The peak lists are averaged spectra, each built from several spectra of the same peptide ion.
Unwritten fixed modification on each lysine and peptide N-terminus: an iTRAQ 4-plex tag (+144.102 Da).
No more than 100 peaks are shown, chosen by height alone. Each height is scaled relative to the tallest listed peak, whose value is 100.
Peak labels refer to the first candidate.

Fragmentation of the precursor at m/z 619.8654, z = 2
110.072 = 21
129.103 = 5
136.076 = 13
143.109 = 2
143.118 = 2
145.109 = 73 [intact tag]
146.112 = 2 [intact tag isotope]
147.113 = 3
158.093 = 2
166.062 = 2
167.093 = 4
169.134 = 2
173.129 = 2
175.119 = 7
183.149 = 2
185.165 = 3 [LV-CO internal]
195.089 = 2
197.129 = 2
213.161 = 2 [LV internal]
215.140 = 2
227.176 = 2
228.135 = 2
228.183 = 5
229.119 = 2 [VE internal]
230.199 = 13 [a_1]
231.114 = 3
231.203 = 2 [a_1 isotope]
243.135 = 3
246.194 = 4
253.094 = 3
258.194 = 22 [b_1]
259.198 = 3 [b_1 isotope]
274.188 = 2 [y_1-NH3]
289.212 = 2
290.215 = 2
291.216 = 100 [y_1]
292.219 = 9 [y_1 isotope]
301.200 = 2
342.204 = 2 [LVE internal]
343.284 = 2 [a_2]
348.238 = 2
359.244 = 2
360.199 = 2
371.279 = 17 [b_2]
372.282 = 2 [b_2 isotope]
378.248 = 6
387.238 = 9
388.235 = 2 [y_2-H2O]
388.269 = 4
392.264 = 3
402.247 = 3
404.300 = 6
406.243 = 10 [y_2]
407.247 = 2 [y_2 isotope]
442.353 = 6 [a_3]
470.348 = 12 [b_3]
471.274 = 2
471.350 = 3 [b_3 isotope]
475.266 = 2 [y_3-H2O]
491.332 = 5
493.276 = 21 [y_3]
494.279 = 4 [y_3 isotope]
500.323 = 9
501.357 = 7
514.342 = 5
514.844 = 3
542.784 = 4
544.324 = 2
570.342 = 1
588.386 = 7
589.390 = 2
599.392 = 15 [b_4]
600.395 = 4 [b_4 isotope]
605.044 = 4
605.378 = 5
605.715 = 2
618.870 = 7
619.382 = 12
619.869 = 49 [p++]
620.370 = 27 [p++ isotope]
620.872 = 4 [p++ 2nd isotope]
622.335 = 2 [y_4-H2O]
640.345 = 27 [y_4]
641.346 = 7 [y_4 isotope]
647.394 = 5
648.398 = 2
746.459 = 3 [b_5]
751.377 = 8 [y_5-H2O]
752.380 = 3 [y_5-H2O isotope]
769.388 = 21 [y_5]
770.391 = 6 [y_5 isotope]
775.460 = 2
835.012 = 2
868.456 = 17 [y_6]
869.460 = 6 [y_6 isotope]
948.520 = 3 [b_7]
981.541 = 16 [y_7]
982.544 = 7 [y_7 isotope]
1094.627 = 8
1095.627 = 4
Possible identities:
* ILVEFSDK | 99%
Modified residues: only the fixed ones; Calculated monoisotopic mass: 1237.7162 Da; Share of listed intensity explained: 70%; Bond coverage: 7 of 7; Organism: Plasmodium falciparum; Order taken from the database: none

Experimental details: Species: Plasmodium falciparum. The method of fragmentation was HCD.